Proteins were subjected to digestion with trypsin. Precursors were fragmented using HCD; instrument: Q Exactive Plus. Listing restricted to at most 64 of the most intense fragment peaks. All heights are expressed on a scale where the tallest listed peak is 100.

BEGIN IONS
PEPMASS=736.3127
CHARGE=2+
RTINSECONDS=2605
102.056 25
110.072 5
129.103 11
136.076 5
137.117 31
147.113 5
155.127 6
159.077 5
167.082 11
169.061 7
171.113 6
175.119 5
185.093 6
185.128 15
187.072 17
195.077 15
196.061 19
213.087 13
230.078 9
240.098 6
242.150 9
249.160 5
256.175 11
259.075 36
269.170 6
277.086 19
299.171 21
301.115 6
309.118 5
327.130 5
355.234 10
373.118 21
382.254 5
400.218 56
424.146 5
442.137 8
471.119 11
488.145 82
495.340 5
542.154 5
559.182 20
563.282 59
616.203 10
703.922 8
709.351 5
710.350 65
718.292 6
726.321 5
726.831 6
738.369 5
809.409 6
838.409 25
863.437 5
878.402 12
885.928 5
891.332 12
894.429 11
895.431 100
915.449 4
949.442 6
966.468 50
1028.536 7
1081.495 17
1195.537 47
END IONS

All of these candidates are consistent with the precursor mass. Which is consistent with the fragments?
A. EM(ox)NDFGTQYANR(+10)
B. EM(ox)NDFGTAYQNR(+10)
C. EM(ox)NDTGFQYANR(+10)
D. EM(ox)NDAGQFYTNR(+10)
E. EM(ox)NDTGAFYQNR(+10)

The answer is D. Ion matches (b and y): 6 for A, 6 for B, 6 for C, 11 for D and 6 for E.

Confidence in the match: 0.99
Interpreted peaks:
102.056  a1
136.076  immonium Y
159.077  internal-DA-CO
185.128  y1
187.072  internal-DA
213.087  b2-CH4SO
230.078  internal-ND
259.075  b2-H2O
277.086  b2
299.171  y2
301.115  internal-NDA
327.130  b3-CH4SO
373.118  b3-H2O
400.218  y3
488.145  b4-H2O
559.182  b5-H2O
563.282  y4
616.203  b6-H2O
710.350  y5
838.409  y6
878.402  y7-NH3
891.332  b8-H2O
895.431  y7
949.442  y8-NH3
966.468  y8
1081.495  y9
1195.537  y10